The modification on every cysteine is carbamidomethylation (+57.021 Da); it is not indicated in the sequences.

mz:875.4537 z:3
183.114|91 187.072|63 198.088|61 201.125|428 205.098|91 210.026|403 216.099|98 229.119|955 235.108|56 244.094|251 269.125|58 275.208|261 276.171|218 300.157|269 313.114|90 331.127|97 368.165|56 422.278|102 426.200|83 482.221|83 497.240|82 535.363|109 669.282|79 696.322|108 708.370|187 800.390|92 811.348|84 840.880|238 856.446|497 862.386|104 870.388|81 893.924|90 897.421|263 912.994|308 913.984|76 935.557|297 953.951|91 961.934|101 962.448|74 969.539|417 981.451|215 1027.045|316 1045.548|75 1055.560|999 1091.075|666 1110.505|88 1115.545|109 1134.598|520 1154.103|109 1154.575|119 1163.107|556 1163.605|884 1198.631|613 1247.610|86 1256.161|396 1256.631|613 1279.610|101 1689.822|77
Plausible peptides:
1. LDAGSAGDLITCRPFDASLELFKK	99%
Chemical formula: C116H186N30O37S
Theoretical neutral mass: 2623.3316 Da
Error: +2.9 ppm
Cleavages seen: 13 of 23
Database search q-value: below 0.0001
Neutral mass: 2623.339 Da
Marked peaks:
* 187.072 = DA internal
* 198.088 = AGS-H2O internal
* 201.125 = a2
* 216.099 = AGS internal
* 229.119 = b2
* 244.094 = DAG internal
* 275.208 = y2
* 276.171 = FK internal
* 300.157 = b3
* 331.127 = DAGS internal
* 422.278 = y3
* 426.200 = b5-H2O
* 497.240 = b6-H2O
* 535.363 = y4
* 669.282 = b8-H2O
* 800.390 = b9
* 856.446 = y14(2+)
* 912.994 = y15(2+)
* 935.557 = y8
* 969.539 = y16(2+)
* 1027.045 = y17(2+)
* 1055.560 = y18(2+)
* 1091.075 = y19(2+)
* 1134.598 = y20(2+)
* 1154.103 = y21-H2O(2+)
* 1154.575 = y21-NH3(2+)
* 1163.107 = y21(2+)
* 1163.605 = y21(2+) isotope
* 1198.631 = y22(2+)
* 1247.610 = y23-NH3(2+)
* 1689.822 = b16

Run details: Protease: trypsin. Spectrometer: Q Exactive.